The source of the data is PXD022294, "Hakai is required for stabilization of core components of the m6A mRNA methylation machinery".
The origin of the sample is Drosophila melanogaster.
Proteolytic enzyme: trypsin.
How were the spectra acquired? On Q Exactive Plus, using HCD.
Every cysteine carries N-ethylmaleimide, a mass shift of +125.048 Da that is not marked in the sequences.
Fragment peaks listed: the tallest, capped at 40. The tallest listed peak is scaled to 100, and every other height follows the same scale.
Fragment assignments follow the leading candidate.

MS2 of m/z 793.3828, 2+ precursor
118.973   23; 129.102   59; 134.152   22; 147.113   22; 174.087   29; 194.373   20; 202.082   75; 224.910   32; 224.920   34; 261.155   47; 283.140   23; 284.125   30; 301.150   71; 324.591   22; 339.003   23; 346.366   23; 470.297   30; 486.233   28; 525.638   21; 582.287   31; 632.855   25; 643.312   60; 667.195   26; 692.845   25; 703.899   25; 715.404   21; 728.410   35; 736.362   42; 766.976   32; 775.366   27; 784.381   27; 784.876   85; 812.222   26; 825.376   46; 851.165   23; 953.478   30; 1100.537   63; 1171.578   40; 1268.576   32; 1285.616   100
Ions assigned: {"y1-H2O": 129.102, "y1": 147.113, "a2": 174.087, "b2": 202.082, "y2": 261.155, "b3-H2O": 283.140, "b3-NH3": 284.125, "b3": 301.150, "b5": 486.233, "y5": 582.287, "y11^2": 643.312, "y12^2": 692.845, "y13^2": 736.362, "parent-H2O^2": 784.381, "parent-NH3^2": 784.876, "y7": 825.376, "y9": 1100.537, "y10": 1171.578, "y11": 1285.616}
Proposed peptide: NSVNAFKNETGYNK, 0.99
Chemical formula: C68H104N20O24 | Theoretical neutral mass: 1584.7532 Da | Precursor mass error: -1.4 ppm | Cleavages seen: 9 of 13 | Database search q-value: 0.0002 | Protein's organism: Drosophila melanogaster | Neutral mass: 1584.751 Da | Order not shown by the fragments: F6-K7, N8-E9, T10-Y12